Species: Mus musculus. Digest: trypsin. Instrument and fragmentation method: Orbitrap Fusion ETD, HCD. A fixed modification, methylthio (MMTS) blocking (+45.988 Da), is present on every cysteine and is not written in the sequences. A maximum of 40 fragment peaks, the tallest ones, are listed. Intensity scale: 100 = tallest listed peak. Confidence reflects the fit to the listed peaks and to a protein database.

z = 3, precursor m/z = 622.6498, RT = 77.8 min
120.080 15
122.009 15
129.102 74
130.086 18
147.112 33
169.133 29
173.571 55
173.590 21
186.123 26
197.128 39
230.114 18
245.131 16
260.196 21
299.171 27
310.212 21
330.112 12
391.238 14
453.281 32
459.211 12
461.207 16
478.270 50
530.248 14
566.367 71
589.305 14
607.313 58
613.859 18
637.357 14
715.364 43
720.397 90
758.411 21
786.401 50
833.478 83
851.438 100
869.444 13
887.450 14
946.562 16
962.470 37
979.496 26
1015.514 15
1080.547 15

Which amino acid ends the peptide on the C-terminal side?
Lysine (K).

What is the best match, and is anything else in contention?
- AGKPVICATQMLESMIK | confident, 99%

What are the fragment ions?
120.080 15 b3-H2O++
122.009 15 ?
129.102 74 y1-H2O+
130.086 18 y1-NH3+
147.112 33 y1+
169.133 29 PV-CO internal
173.571 55 ?
173.590 21 ?
186.123 26 GK internal
197.128 39 PV internal
230.114 18 TQ internal
245.131 16 ML internal
260.196 21 y2+
299.171 27 ?
310.212 21 PVI internal
330.112 12 ?
391.238 14 y3+
453.281 32 b5+
459.211 12 PVIC internal
461.207 16 MLES internal
478.270 50 y4+
530.248 14 PVICA internal
566.367 71 b6+
589.305 14 y5-H2O+
607.313 58 y5+
613.859 18 ?
637.357 14 ?
715.364 43 b7+
720.397 90 y6+
758.411 21 a8+
786.401 50 b8+
833.478 83 ?
851.438 100 y7+
869.444 13 y15++
887.450 14 b9+
946.562 16 ?
962.470 37 y8-NH3+
979.496 26 y8+
1015.514 15 b10+
1080.547 15 y9+